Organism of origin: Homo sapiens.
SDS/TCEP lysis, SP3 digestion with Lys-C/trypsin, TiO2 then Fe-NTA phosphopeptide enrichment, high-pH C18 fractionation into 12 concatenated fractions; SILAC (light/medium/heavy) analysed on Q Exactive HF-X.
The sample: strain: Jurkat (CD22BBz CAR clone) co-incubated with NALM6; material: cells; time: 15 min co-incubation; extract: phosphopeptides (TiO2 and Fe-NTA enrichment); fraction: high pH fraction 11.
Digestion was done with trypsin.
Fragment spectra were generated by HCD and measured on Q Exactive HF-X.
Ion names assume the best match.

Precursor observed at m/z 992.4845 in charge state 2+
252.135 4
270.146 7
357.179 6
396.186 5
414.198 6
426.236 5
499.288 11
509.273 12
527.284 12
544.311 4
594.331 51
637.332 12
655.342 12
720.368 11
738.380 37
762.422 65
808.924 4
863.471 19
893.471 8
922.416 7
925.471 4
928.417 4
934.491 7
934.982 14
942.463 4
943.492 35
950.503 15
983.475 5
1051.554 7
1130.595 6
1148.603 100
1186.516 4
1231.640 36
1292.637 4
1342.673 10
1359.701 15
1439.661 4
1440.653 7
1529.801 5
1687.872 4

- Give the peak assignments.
  b3-H2O 252.135; b3 270.146; b4 357.179; b5-H2O 396.186; b5 414.198; int PASGL 426.236; a6 499.288; b6-H2O 509.273; b6 527.284; y6 594.331; b7-H2O 637.332; b7 655.342; b8-H3PO4 738.380; y8 762.422; y17-H3PO4^2 808.924; y9 863.471; precursor-H3PO4^2 943.492; y10 950.503; precursor-H2O^2 983.475; y11 1051.554; y12-H2O 1130.595; y12 1148.603; y13-H3PO4 1231.640; y14-H3PO4 1359.701; y14-H2O 1439.661; y14-NH3 1440.653; y16-H3PO4 1529.801; y18-H3PO4 1687.872

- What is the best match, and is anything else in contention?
  1) TPASGLQT(+79.97)PTSTPAPGSATR(+6.02) (high)

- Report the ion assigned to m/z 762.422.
  The peak at m/z 762.422 is assigned to y8, which represents the last 8 residues (PAPGSATR), charge 1+.

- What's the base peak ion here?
  At m/z 1148.603 the ion is y12, which denotes the last 12 residues (PTSTPAPGSATR), charge 1+.